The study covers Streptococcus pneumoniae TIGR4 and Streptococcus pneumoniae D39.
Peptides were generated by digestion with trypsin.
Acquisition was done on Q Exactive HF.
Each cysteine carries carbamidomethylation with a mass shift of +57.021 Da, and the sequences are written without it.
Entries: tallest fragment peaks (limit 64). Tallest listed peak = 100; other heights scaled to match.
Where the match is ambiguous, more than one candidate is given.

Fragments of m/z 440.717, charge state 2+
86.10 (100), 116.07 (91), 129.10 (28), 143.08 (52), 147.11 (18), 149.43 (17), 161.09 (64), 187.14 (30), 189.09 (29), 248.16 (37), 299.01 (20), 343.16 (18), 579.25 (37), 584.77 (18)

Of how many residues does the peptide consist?
Peptide length = 8 residues.

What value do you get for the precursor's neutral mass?
879.419 Da, which is the difference m/z − 1.00728 multiplied by 2.

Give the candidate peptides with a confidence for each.
STISDETK (firm)

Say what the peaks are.
86.10 [Imm-L/I] | 129.10 [y1-H2O] | 147.11 [y1] | 161.09 [a2] | 189.09 [b2] | 248.16 [y2] | 579.25 [y5]

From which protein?
HTH-type transcriptional regulator MalR (malR, P0A4T1, Streptococcus pneumoniae), residues 27 to 34.

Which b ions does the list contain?
b2.

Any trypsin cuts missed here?
No missed cleavages.

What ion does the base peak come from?
m/z 86.10 is assigned as Imm-L/I, that is, the immonium ion of leucine or isoleucine.